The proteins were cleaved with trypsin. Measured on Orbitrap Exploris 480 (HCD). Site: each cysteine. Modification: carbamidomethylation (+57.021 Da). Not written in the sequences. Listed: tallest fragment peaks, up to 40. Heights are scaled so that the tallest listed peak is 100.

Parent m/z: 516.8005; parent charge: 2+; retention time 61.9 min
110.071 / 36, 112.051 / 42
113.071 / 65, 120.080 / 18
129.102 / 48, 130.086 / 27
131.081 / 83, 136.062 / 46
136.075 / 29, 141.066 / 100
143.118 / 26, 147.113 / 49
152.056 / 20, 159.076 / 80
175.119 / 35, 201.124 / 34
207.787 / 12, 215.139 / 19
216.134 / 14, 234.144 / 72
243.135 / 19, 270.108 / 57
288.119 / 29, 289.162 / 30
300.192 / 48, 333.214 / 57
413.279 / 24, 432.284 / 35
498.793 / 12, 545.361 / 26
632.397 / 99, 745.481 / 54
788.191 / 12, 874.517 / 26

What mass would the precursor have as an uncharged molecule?
1031.586 Da, found by subtracting 1.00728 from the m/z and multiplying the difference by 2.

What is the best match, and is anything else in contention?
* GTELSLVVSK: 99%

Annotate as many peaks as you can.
{"129.102": "y1-H2O", "130.086": "y1-NH3", "131.081": "a2", "141.066": "b2-H2O", "147.113": "y1", "159.076": "b2", "201.124": "LS internal", "215.139": "EL-CO internal", "216.134": "y2-H2O", "234.144": "y2", "243.135": "EL internal", "270.108": "b3-H2O", "288.119": "b3", "300.192": "SLV internal", "333.214": "y3", "413.279": "LSLV internal", "432.284": "y4", "545.361": "y5", "632.397": "y6", "745.481": "y7", "874.517": "y8"}

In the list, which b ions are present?
b2 and b3.

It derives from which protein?
AB hydrolase-1 domain-containing protein (Rmet_2691, Q1LJW2), residues 39 to 48.

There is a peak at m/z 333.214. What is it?
For m/z 333.214, the assignment is y3: the last 3 residues (VSK), charge 1+.

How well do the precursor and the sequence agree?
Theoretical m/z 516.8004; mass error +0.2 ppm.